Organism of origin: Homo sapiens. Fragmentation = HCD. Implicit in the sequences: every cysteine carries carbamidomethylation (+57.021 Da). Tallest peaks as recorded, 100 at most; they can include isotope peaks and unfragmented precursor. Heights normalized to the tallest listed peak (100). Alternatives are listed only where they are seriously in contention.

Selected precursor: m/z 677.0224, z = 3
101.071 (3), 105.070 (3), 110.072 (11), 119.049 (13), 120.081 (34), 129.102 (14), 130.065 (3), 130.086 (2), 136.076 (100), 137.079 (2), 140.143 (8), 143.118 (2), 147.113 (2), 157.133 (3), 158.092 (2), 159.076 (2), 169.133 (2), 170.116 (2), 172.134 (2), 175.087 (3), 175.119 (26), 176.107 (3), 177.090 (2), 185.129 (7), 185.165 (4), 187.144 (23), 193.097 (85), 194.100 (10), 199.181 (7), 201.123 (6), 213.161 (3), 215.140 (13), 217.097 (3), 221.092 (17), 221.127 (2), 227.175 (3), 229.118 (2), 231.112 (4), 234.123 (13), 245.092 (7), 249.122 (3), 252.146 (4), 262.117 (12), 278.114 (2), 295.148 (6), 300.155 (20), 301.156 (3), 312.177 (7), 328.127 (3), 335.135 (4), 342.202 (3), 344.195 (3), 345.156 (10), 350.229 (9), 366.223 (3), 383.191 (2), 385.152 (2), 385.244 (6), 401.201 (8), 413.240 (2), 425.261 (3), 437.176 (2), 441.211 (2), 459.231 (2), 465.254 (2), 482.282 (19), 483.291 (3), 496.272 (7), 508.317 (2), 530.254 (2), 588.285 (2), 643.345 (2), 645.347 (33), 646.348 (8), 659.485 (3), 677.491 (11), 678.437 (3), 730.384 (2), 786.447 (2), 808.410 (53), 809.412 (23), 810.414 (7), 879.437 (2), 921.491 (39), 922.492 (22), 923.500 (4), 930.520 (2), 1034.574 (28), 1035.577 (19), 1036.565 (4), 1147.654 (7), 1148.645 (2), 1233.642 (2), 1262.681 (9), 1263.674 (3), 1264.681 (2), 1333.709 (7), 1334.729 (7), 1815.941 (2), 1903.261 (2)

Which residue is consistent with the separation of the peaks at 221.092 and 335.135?
The two peaks differ by 114.043; this matches asparagine (N), residue mass 114.043.

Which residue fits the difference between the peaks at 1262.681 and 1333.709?
Subtraction gives 71.028, which matches the residue mass of alanine (A) (71.037).

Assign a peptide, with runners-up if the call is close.
GYNFTLADILLYYGLHR (confidence 99%)

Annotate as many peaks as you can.
* 136.08 = immonium Y
* 193.10 = a2
* 808.41 = y6
* 921.49 = y7
* 120.08 = immonium F
* 645.35 = y5
* 1034.57 = y8
* 175.12 = y1
* 187.14 = internal TL-CO
* 809.41 = y6 iso1
* 922.49 = y7 iso1
* 300.16 = internal LAD
* 482.28 = y4
* 1035.58 = y8 iso1
* 221.09 = b2
* 215.14 = internal TL
* 234.12 = internal NF-CO
* 262.12 = internal NF
* 110.07 = immonium H
* 194.10 = a2 iso1
* 1262.68 = y10
* 646.35 = y5 iso1
* 401.20 = internal TLAD
* 1147.65 = y9
* 199.18 = internal IL-CO
* 1333.71 = y11
* 312.18 = y2
* 810.41 = y6 iso2
* 185.13 = internal LA
* 201.12 = internal DI-CO
* 295.15 = y2-NH3
* 923.50 = y7 iso2
* 335.14 = b3
* 231.11 = internal FT-H2O
* 425.26 = y3
* 1263.67 = y10 iso1
* 342.20 = internal DIL
* 483.29 = y4 iso1
* 157.13 = internal LA-CO
* 249.12 = internal FT
* 301.16 = internal LAD iso1
* 227.18 = internal IL
* 1264.68 = y10 iso2
* 137.08 = immonium Y iso1
* 221.13 = internal FT-CO
* 278.11 = internal YN
* 413.24 = internal LADI
* 229.12 = internal DI
* 158.09 = y1-NH3
* 465.25 = y4-NH3

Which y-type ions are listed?
y1, y2, y3, y4, y5, y6, y7, y8, y9, y10 and y11.

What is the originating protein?
Eukaryotic translation elongation factor 1 epsilon-1 (EEF1E1, O43324), residues 110 to 126.

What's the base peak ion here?
Peak at m/z 136.076, assigned immonium Y: the immonium ion of tyrosine.

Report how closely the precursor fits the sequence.
The theoretical value, m/z 677.0229, yields a relative error of -0.8 ppm.